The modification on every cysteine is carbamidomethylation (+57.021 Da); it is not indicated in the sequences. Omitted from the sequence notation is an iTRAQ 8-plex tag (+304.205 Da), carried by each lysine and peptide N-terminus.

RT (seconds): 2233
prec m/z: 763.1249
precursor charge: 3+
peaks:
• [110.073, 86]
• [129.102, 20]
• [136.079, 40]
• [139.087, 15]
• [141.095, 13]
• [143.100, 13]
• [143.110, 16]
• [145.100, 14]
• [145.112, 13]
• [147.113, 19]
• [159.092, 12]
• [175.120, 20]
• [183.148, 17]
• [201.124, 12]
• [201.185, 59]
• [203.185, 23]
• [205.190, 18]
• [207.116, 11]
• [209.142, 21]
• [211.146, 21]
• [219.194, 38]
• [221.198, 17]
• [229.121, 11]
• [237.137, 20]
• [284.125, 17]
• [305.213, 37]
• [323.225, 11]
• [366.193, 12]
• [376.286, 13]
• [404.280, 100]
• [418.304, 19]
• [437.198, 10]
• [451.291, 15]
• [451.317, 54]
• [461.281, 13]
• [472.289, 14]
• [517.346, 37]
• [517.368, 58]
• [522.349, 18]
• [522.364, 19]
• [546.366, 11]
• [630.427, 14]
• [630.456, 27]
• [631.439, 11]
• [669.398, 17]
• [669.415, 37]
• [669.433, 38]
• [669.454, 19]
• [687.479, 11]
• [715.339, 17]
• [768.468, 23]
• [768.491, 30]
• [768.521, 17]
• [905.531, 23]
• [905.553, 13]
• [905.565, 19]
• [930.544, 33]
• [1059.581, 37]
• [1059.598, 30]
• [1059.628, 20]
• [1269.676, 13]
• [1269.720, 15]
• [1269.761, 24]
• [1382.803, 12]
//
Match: VLLGQDEPLIHVFAK (secure)
Modifications: only the fixed ones | Theoretical neutral mass: 2286.3561 Da | Share of listed intensity explained: 39% | Bonds covered: 12 of 14 | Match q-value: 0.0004 | Species: Felis catus | Observed mass: 2286.353 Da | Order not shown by the fragments: Q5-D6, P8-L9
Matched peaks: immonium H = 110.073; cleaved tag = 305.213; a1 = 376.286; b1 = 404.280; y1 = 451.317; b2 = 517.368; y2 = 522.349; b3 = 630.456; y3 = 669.415; b4-18 = 669.454; b4 = 687.479; y4 = 768.491; y5 = 905.553; b6 = 930.544; b7 = 1059.598; b9 = 1269.720; b10 = 1382.803

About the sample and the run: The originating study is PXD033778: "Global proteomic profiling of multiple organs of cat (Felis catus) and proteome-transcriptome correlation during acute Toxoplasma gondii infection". The sample is from Felis catus. The sample: time: 7 days post-infection. Proteins were proteolysed with trypsin. The measurements were made on TripleTOF 5600.